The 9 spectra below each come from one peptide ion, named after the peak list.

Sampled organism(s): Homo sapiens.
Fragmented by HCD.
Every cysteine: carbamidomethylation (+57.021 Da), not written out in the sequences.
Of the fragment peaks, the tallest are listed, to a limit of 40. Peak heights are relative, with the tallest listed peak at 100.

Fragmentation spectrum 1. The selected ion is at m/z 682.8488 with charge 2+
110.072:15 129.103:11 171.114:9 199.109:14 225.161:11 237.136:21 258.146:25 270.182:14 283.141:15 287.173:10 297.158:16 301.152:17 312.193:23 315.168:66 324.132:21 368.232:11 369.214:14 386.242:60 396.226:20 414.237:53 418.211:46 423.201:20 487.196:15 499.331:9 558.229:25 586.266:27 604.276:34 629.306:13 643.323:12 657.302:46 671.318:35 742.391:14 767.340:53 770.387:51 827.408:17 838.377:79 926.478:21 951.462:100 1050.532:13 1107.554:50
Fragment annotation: 418.211 is y3 | 604.276 is y5 | 767.340 is y6 | 838.377 is y7 | 951.462 is y8 | 1050.532 is y9 | 1107.554 is y10 | 258.146 is b3 | 315.168 is b4 | 414.237 is b5 | 586.266 is y5-18 | 297.158 is b4-18 | 396.226 is b5-18 | 287.173 is a4 | 386.242 is a5 | 171.114 is int. GI | 237.136 is int. HV | 270.182 is int. IGV | 324.132 is int. GEH | 423.201 is int. GEHV | 487.196 is int. YGEH | 110.072 is H immonium
Peptide matches:
  SGIGVIAYGEHVY	0.99
PTMs: none; Explained intensity: 68%; Protein: Kelch-like protein 10 (KLHL10, Q6JEL2); Location: 471-483

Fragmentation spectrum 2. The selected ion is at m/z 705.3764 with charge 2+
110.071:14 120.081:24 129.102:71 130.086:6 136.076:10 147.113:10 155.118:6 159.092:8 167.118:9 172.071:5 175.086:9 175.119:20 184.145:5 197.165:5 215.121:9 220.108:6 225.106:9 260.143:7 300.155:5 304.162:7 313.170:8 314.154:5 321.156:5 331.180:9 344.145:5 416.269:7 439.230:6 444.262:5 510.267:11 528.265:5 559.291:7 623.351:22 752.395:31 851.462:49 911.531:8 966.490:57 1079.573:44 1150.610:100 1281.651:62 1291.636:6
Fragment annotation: 175.119 is y1 | 439.230 is y3 | 510.267 is y4 | 623.351 is y5 | 752.395 is y6 | 851.462 is y7 | 966.490 is y8 | 1079.573 is y9 | 1150.610 is y10 | 1281.651 is y11 | 260.143 is b2 | 331.180 is b3 | 444.262 is b4 | 559.291 is b5 | 321.156 is y2-17 | 313.170 is b3-18 | 314.154 is b3-17 | 416.269 is a4 | 300.155 is int. ALD | 344.145 is int. DVE | 136.076 is Y immonium
Peptide matches:
  KMALDVEIATYR	0.99
PTMs: none; Explained intensity: 68%; Protein: Desmin (DES, P17661); Location: 395-406

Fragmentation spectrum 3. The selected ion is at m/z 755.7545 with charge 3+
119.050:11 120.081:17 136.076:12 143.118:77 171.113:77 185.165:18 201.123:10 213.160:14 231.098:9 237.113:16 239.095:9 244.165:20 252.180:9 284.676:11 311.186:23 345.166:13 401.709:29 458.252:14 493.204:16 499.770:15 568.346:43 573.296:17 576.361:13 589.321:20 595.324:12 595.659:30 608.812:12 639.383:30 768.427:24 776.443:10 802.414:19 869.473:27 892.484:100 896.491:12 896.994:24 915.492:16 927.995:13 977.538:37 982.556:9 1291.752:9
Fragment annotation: 244.165 is y2 | 568.346 is y5 | 284.676 is y5^2+ | 639.383 is y6 | 768.427 is y7 | 869.473 is y8 | 982.556 is y9 | 1291.752 is y12 | 892.484 is y16^2+ | 927.995 is y17^2+ | 977.538 is y18^2+ | 493.204 is int. PEEH
Peptide matches:
  (+42.01)-LRVAPEEHPVLLTEAPLNPK	0.90
PTMs: acetylation on the N-terminus; Explained intensity: 38%

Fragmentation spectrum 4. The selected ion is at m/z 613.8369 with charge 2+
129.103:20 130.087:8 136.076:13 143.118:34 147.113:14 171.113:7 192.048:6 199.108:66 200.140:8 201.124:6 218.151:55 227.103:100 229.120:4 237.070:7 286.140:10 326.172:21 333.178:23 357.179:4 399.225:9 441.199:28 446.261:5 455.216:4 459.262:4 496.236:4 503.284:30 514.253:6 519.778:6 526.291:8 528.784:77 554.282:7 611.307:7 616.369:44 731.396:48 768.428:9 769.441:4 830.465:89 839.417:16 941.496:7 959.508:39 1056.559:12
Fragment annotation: 147.113 is y1 | 218.151 is y2 | 333.178 is y3 | 446.261 is y4 | 503.284 is y5 | 616.369 is y6 | 731.396 is y7 | 830.465 is y8 | 959.508 is y9 | 1056.559 is y10 | 528.784 is y10^2+ | 171.113 is b2 | 611.307 is b6 | 129.103 is y1-18 | 130.087 is y1-17 | 200.140 is y2-18 | 201.124 is y2-17 | 941.496 is y9-18 | 519.778 is y10-18^2+ | 143.118 is a2 | 199.108 is int. PE-28 | 227.103 is int. PE | 229.120 is int. EV | 286.140 is int. DLG | 326.172 is int. PEV | 357.179 is int. GIDA | 399.225 is int. DLGI | 441.199 is int. PEVD | 554.282 is int. PEVDL
Peptide matches:
  GIPEVDLGIDAK	0.99
PTMs: none; Explained intensity: 91%; Protein: Splicing factor C9orf78 (C9orf78, Q9NZ63); Location: 172-183

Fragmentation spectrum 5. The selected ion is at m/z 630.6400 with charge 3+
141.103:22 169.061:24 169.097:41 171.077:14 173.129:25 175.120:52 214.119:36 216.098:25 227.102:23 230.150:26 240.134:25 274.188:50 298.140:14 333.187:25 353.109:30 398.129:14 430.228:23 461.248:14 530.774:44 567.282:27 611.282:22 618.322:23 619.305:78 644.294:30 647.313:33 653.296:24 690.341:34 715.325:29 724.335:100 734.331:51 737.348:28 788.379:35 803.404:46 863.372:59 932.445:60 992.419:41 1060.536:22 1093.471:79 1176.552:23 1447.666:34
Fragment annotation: 175.120 is y1 | 274.188 is y2 | 619.305 is y5 | 734.331 is y6 | 863.372 is y7 | 992.419 is y8 | 1093.471 is y9 | 611.282 is y10^2+ | 1447.666 is y12 | 724.335 is y12^2+ | 788.379 is y13^2+ | 214.119 is b2 | 715.325 is y12-18^2+ | 298.140 is b3-17 | 216.098 is int. NT | 227.102 is int. PE | 230.150 is int. TK
Peptide matches:
  VNTKPEKTEEDSEEVR	0.99
PTMs: none; Explained intensity: 54%; Protein: Hsp90 co-chaperone Cdc37 (CDC37, Q16543); Location: 129-144

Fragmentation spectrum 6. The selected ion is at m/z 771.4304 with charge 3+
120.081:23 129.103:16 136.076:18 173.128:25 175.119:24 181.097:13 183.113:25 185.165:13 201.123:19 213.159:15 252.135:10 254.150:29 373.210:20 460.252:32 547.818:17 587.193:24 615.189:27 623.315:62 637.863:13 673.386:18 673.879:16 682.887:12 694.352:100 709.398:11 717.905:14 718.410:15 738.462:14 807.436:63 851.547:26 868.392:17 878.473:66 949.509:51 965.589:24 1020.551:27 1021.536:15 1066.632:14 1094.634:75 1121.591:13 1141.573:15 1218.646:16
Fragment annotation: 175.119 is y1 | 460.252 is y4 | 623.315 is y5 | 694.352 is y6 | 807.436 is y7 | 878.473 is y8 | 949.509 is y9 | 1020.551 is y10 | 1121.591 is y11 | 185.165 is int. VL-28 | 213.159 is int. VL | 136.076 is Y immonium
Peptide matches:
  (+43.01)-GLKVLPIINEATAAAIAYGLDR	0.90
PTMs: carbamylation on the N-terminus; Explained intensity: 46%; Protein: Putative heat shock 70 kDa protein 7 (HSPA7, P48741); Location: 168-189

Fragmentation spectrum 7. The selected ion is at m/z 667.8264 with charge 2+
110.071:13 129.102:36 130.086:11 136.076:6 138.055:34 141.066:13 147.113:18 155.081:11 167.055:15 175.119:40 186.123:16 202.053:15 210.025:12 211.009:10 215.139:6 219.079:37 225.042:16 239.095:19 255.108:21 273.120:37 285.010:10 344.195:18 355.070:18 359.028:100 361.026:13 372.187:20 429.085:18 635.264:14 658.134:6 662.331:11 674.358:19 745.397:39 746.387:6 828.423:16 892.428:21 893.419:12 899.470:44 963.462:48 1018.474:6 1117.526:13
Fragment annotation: 175.119 is y1 | 674.358 is y6 | 745.397 is y7 | 892.428 is y8 | 963.462 is y9 | 273.120 is b3 | 372.187 is b4 | 899.470 is y9-64 | 141.066 is b2-18 | 255.108 is b3-18 | 344.195 is a4
Peptide matches:
  GTNVAM(+15.99)ASNQAVR	0.99
PTMs: oxidation on M6; Explained intensity: 38%; Protein: E3 SUMO-protein ligase RanBP2 (RANBP2, P49792); Location: 1309-1321

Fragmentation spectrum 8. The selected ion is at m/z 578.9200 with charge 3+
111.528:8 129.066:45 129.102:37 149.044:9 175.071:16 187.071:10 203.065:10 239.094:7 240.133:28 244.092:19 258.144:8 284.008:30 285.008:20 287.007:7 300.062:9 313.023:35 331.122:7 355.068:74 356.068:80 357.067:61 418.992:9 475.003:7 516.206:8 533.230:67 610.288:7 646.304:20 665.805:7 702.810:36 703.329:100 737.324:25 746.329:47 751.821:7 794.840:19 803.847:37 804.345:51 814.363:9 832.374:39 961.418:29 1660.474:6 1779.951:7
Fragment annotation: 533.230 is y4 | 646.304 is y5 | 703.329 is y6 | 832.374 is y7 | 961.418 is y8 | 702.810 is y12^2+ | 746.329 is y13^2+ | 803.847 is y14^2+ | 129.066 is b2 | 244.092 is b3 | 331.122 is b4 | 516.206 is y4-17 | 814.363 is y7-18 | 737.324 is y13-18^2+ | 794.840 is y14-18^2+ | 175.071 is int. DS-28 | 187.071 is int. AD | 203.065 is int. DS | 240.133 is int. EK-18 | 258.144 is int. EK | 804.345 is y14^2+ M+1
Peptide matches:
  GADSGEEKEEGINRED	0.90
PTMs: none; Explained intensity: 60%; Protein: Protein PBDC1 (PBDC1, Q9BVG4); Location: 194-209

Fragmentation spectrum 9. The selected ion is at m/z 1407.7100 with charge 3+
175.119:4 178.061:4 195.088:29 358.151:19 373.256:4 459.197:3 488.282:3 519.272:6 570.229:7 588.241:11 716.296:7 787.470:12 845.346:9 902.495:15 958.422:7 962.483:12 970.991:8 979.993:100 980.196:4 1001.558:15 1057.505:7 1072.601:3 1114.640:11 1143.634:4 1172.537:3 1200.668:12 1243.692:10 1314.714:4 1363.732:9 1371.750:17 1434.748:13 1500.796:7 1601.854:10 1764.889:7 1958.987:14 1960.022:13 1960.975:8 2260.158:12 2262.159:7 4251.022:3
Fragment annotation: 175.119 is y1 | 373.256 is y3 | 488.282 is y4 | 787.470 is y7 | 902.495 is y8 | 1001.558 is y9 | 1114.640 is y10 | 1243.692 is y11 | 1314.714 is y12 | 1371.750 is y13 | 1500.796 is y14 | 1601.854 is y15 | 1764.889 is y16 | 1958.987 is y18 | 979.993 is y18^2+ | 970.991 is y18-18^2+ | 195.088 is int. GH | 358.151 is int. GHY | 459.197 is int. GHYT
Peptide matches:
  (+42.01)-LFRPDNFIFGQSGAGNNWAKGHYTEGAELVDSVLDVVR	0.90
PTMs: acetylation on the N-terminus; Explained intensity: 65%; Protein: Tubulin beta-3 chain (TUBB3, Q13509); Location: 84-121